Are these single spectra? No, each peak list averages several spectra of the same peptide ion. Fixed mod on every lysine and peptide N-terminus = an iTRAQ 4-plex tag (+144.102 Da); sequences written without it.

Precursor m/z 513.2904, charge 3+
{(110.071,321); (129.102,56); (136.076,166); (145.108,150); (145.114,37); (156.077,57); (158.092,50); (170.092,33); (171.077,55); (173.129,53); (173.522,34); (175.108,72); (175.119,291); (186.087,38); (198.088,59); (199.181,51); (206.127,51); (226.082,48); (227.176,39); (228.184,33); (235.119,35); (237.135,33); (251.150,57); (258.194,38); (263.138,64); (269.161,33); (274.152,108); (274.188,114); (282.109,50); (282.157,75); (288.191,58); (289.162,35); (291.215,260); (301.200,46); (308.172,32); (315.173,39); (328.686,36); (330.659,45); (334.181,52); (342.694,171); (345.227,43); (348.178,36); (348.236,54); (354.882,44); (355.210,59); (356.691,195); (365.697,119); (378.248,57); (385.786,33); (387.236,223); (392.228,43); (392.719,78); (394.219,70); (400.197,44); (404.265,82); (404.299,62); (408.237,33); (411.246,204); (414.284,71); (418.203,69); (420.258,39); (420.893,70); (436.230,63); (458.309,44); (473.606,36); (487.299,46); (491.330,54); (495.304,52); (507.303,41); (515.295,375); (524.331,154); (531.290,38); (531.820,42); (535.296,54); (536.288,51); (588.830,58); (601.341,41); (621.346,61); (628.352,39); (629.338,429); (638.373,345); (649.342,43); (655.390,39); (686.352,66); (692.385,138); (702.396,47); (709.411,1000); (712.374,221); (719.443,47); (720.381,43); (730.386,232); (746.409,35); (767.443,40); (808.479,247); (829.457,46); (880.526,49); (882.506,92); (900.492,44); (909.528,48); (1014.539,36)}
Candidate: ELQNTVANLHVR
Confidence: 99%
Modified residues: only the fixed ones
Formula: C63[13C]3H112N21[15N]O20
Theoretical neutral mass: 1536.8494 Da
Order taken from the database: none
Peak annotations: 110.071 Imm-H, 145.108 cleaved tag, 158.092 y1-NH3, 175.119 y1, 186.087 int. AN, 206.127 y3++, 237.135 int. HV, 251.150 int. LH, 274.152 b1, 274.188 y2, 355.210 y6++, 387.236 b2, 394.219 y3-NH3, 411.246 y3, 436.230 int. ANLH, 487.299 a3, 515.295 b3, 524.331 y4, 601.341 a4, 621.346 y5-NH3, 629.338 b4, 638.373 y5, 692.385 y6-NH3, 702.396 a5, 709.411 y6, 712.374 b5-H2O, 730.386 b5, 808.479 y7, 829.457 b6, 900.492 b7, 909.528 y8, 1014.539 b8

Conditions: The sample under study is from Plasmodium falciparum. Peptide fragmentation: HCD.